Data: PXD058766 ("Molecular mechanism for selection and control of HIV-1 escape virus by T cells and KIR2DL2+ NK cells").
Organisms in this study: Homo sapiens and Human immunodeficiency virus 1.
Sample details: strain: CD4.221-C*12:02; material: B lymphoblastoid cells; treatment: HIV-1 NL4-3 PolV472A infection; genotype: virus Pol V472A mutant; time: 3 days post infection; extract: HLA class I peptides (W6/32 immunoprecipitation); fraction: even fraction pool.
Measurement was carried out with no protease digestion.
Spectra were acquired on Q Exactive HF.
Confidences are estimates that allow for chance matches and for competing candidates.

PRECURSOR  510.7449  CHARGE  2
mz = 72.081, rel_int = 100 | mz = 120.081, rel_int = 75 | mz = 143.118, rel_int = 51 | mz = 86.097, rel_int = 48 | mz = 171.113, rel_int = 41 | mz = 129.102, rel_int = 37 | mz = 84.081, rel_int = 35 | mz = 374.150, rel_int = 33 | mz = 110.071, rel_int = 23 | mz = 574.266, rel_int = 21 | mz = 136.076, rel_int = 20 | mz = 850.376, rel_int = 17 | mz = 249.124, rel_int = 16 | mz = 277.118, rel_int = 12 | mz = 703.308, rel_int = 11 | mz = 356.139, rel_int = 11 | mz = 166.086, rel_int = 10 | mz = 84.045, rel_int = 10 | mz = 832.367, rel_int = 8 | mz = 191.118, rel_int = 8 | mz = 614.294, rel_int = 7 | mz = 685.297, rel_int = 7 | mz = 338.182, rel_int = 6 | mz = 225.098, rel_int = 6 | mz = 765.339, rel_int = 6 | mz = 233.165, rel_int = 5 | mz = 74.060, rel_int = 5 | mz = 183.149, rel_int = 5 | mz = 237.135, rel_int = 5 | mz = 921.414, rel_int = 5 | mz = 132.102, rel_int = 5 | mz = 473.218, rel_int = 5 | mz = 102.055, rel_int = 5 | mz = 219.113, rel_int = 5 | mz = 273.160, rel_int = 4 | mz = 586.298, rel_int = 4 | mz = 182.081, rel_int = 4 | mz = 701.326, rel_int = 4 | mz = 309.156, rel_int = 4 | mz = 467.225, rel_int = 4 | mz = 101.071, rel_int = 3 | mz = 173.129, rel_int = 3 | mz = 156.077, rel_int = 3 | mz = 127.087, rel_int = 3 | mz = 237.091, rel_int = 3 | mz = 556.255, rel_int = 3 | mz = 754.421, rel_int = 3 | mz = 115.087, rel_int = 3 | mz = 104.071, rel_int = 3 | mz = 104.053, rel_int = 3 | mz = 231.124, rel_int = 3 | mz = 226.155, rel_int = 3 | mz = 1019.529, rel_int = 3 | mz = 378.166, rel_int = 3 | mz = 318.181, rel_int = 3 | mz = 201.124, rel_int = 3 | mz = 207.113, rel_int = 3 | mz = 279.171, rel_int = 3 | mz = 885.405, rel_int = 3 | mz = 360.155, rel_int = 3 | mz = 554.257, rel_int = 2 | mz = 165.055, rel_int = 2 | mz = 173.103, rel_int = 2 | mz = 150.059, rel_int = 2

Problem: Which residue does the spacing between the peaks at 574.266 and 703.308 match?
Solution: gap=129.042; residue=glutamate (E); residue mass=129.043

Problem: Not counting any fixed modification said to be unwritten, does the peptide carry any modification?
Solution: No reportable modification.

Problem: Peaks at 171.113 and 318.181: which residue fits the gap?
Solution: The step is 147.068; phenylalanine (F) has residue mass 147.068 and matches it.

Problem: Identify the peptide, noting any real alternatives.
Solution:
1) VAFETVHSM: very high

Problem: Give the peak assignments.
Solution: imm V at 72.081 | imm F at 120.081 | a2 at 143.118 | b2 at 171.113 | y3 at 374.150 | imm H at 110.071 | y5 at 574.266 | y7 at 850.376 | internal FE-CO at 249.124 | internal FE at 277.118 | y6 at 703.308 | y3-H2O at 356.139 | imm E-H2O at 84.045 | y7-H2O at 832.367 | internal AF-CO at 191.118 | y6-H2O at 685.297 | internal TVH at 338.182 | internal HS at 225.098 | imm T at 74.060 | internal VH at 237.135 | y8 at 921.414 | y4 at 473.218 | imm E at 102.055 | internal AF at 219.113 | internal ETVH at 467.225 | internal TV-CO at 173.129 | y2 at 237.091 | y5-H2O at 556.255 | imm M at 104.053 | internal FET at 378.166 | b3 at 318.181 | internal TV at 201.124 | internal FET-H2O at 360.155 | y1 at 150.059

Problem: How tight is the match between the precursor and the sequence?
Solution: Calculated m/z: 510.7446; error: +0.6 ppm.

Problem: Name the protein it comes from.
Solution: 5-aminolevulinate synthase, erythroid-specific, mitochondrial (ALAS2, P22557, Homo sapiens), residues 325 to 333 (not unique: other genes encoding it, 1).

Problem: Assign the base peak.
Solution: m/z 72.081 is labelled imm V, which refers to the immonium ion of valine.

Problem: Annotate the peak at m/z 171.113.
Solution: The signal at m/z 171.113 corresponds to b2, namely the first 2 residues (VA), charge 1+.